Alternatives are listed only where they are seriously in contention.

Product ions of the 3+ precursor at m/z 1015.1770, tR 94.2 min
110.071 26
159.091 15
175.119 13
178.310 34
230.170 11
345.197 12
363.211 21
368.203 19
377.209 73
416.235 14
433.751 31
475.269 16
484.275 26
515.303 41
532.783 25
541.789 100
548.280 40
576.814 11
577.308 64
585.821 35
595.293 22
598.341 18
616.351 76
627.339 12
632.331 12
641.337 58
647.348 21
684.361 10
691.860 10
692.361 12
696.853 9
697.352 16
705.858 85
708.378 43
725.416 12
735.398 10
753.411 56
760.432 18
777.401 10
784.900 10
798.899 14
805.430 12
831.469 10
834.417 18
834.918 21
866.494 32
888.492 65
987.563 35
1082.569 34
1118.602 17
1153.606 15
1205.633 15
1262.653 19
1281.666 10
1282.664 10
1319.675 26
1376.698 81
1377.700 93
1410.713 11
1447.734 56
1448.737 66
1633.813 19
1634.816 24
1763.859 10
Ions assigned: 175.119 is y1; 548.280 is y5; 647.348 is y6; 760.432 is y7; 831.469 is y8; 888.492 is y9; 987.563 is y10; 1118.602 is y11; 1205.633 is y12; 1262.653 is y13; 1319.675 is y14; 1376.698 is y15; 1447.734 is y16; 1633.813 is y17; 345.197 is b1; 416.235 is b2; 515.303 is b3; 616.351 is b4; 753.411 is b5; 377.209 is b5²⁺; 866.494 is b6; 433.751 is b6²⁺; 484.275 is b7²⁺; 1082.569 is b8; 541.789 is b8²⁺; 1153.606 is b9; 577.308 is b9²⁺; 1281.666 is b10; 641.337 is b10²⁺; 1410.713 is b11; 705.858 is b11²⁺; 798.899 is b12²⁺; 834.417 is b13²⁺; 598.341 is b4-H2O; 735.398 is b5-H2O; 368.203 is b5-H2O²⁺; 475.269 is b7-H2O²⁺; 532.783 is b8-H2O²⁺; 632.331 is b10-H2O²⁺; 696.853 is b11-H2O²⁺; 1763.859 is b15-H2O; 725.416 is a5; 110.071 is Imm-H; 159.091 is Imm-W; 230.170 is cleaved tag; 834.918 is b13²⁺+i; 1282.664 is b10+i; 1377.700 is y15+i; 1448.737 is y16+i; 1634.816 is y17+i
Best candidate: [TMT6plex]-DAVTHLTDAQEWAGGGSMVGALVGSTQR
Probability correct: 99%
PTMs: a TMT 6/10/11-plex tag on the N-terminus
Elemental formula: C126[13C]4H208N37[15N]O44S
Error: +2.0 ppm
Intensity explained: 86%
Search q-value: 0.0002
Precursor neutral mass: 3042.509 Da

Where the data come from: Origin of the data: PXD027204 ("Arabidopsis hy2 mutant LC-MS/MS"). The biological source of the sample is Arabidopsis thaliana. Peptides were generated by digestion with trypsin. Instrument: Orbitrap Fusion Lumos; fragmentation: HCD.